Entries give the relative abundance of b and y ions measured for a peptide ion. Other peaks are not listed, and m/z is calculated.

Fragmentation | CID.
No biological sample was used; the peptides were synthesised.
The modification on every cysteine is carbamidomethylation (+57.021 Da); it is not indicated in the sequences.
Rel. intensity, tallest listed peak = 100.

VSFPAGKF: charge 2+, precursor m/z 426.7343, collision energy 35
[
166.086;6 y1+
187.108;17 b2+
260.150;3 y5++
294.181;1 y2+
334.176;60 b3+
344.195;2 b7++
351.203;3 y3+
502.266;3 b5+
519.293;100 y5+
666.361;47 y6+
687.382;11 b7+
753.393;9 y7+
]

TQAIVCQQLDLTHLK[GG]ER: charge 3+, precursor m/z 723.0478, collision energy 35
[
230.114;16 b2+
301.151;22 b3+
398.725;2 y5++
414.235;10 b4+
449.249;1 y6++
505.791;4 y7++
513.303;5 b5+
546.299;2 y3+
563.304;4 y8++
619.846;3 y9++
659.383;3 y4+
673.334;3 b6+
683.875;12 y10++
747.905;3 y11++
796.442;3 y5+
811.422;2 b14++
827.920;69 y12++
877.454;73 y13++
897.490;2 y6+
929.451;1 b8+
932.491;1 b15++
933.996;32 y14++
969.515;100 y15++
997.012;1 b16++
1010.574;2 y7+
1033.544;1 y16++
]

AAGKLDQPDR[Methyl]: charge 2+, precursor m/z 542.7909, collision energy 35
[
189.135;20 y1+
304.162;2 y2+
328.198;13 b4+
379.196;2 y6++
391.214;3 b8++
401.214;34 y3+
441.282;34 b5+
443.243;16 y7++
448.727;3 b9++
471.754;84 y8++
507.272;27 y9++
529.273;69 y4+
556.309;48 b6+
644.300;80 y5+
684.367;20 b7+
757.384;100 y6+
781.420;2 b8+
896.447;29 b9+
942.500;7 y8+
]

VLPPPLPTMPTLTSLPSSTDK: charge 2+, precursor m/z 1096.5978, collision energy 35
[
893.469;50 y17++
941.995;50 y18++
990.522;100 y19++
1575.793;50 y15+
]

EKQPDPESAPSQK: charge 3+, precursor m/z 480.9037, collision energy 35
[
230.132;16 y4++
265.650;5 y5++
299.645;2 b5++
309.166;12 y6++
362.203;2 y3+
422.214;100 y8++
459.256;95 y4+
491.727;5 b9++
528.254;5 y10++
530.293;19 y5+
592.283;5 y11++
598.283;19 b5+
617.325;72 y6+
746.368;2 y7+
843.421;7 y8+
]

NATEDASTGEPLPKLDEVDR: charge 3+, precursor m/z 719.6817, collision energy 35
[
287.135;3 b3+
416.178;2 b4+
486.261;9 y8++
518.257;2 y4+
531.205;3 b5+
542.803;2 y9++
591.330;18 y10++
602.242;5 b6+
633.284;3 y5+
655.851;4 y11++
684.362;15 y12++
689.274;4 b7+
734.886;18 y13++
746.368;2 y6+
778.402;36 y14++
790.321;2 b8+
813.920;18 y15++
847.343;1 b9+
871.434;42 y16++
874.463;2 y7+
935.955;74 y17++
971.516;3 y8+
976.385;3 b10+
986.479;100 y18++
1021.997;1 y19++
]

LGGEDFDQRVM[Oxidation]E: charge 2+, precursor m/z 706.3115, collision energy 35
[
228.134;2 b3+
295.096;38 y2+
357.177;10 b4+
394.164;14 y3+
470.713;1 y7++
472.204;22 b5+
509.733;3 b9++
528.227;3 y8++
550.265;48 y4+
559.267;13 b10++
592.748;12 y9++
619.272;20 b6+
621.259;28 y10++
632.785;100 b11++
649.770;16 y11++
678.324;79 y5+
734.299;37 b7+
793.351;64 y6+
862.358;12 b8+
940.419;53 y7+
1018.459;37 b9+
1055.446;41 y8+
1117.527;89 b10+
1184.489;2 y9+
1241.510;4 y10+
1298.532;3 y11+
]

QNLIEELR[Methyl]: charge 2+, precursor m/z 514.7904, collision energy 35
[
189.135;6 y1+
243.109;10 b2+
302.219;22 y2+
337.198;2 y5++
356.193;12 b3+
393.740;5 y6++
431.261;30 y3+
450.761;1 y7++
469.277;8 b4+
560.304;100 y4+
598.320;1 b5+
673.388;37 y5+
727.362;4 b6+
786.472;14 y6+
]

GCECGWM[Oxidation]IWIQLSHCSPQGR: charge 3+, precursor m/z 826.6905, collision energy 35
[
347.102;7 b3+
421.190;3 y7++
457.252;3 y4+
464.706;2 y8++
507.133;7 b4+
521.248;3 y9++
544.284;4 y5+
564.154;3 b5+
585.278;9 y10++
641.820;14 y11++
704.314;9 y6+
734.859;36 y12++
750.233;11 b6+
791.401;29 y13++
841.373;4 y7+
864.919;42 y14++
897.269;3 b7+
928.405;5 y8+
957.959;34 y15++
967.894;3 b15++
986.469;91 y16++
1010.353;6 b8+
1011.410;4 b16++
1041.489;2 y9+
1059.936;2 b17++
1066.485;100 y17++
1131.006;100 y18++
1152.476;3 b19++
1169.548;2 y10+
1196.432;4 b9+
1282.632;1 y11+
1309.516;3 b10+
]

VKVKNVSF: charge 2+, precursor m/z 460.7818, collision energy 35
[
166.086;16 y1+
228.171;25 b2+
253.118;18 y2+
327.239;10 b3+
334.726;2 b6++
347.200;2 y6++
352.187;2 y3+
378.242;30 b7++
411.248;33 y7++
455.334;3 b4+
569.377;3 b5+
594.325;19 y5+
668.445;20 b6+
693.393;100 y6+
755.477;23 b7+
821.488;2 y7+
]